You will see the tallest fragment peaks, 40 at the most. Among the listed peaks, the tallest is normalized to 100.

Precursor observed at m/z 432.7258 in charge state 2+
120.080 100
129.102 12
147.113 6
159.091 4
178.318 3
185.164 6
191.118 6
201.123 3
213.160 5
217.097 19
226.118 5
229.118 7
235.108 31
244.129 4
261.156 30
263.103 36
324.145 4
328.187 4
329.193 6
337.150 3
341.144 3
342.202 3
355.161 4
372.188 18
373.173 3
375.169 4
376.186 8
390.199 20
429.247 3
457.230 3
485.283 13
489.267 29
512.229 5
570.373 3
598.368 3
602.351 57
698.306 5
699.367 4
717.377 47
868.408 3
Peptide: FDLVENK 99%
Mods: none; Share of listed intensity explained: 82%; Measured neutral mass: 863.437 Da; Residues whose order the peaks leave open: none
Ions assigned:
120.080 → immonium F
129.102 → y1-H2O
147.113 → y1
185.164 → internal-LV-CO
201.123 → internal-DL-CO
213.160 → internal-LV
229.118 → internal-DL
235.108 → a2
244.129 → y2-NH3
261.156 → y2
263.103 → b2
328.187 → internal-DLV
342.202 → internal-LVE
372.188 → y3-H2O
373.173 → y3-NH3
376.186 → b3
390.199 → y3
457.230 → internal-DLVE
489.267 → y4
602.351 → y5
699.367 → y6-H2O
717.377 → y6

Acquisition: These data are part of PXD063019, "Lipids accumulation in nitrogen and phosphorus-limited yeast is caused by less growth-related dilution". The study covers Yarrowia lipolytica and Rhodotorula toruloides. Sample details: strain: IFO0880; material: cells; method: label-free data-dependent acquisition, Orbitrap Fusion Lumos. Protein cleavage by trypsin. How were the ions fragmented? By HCD.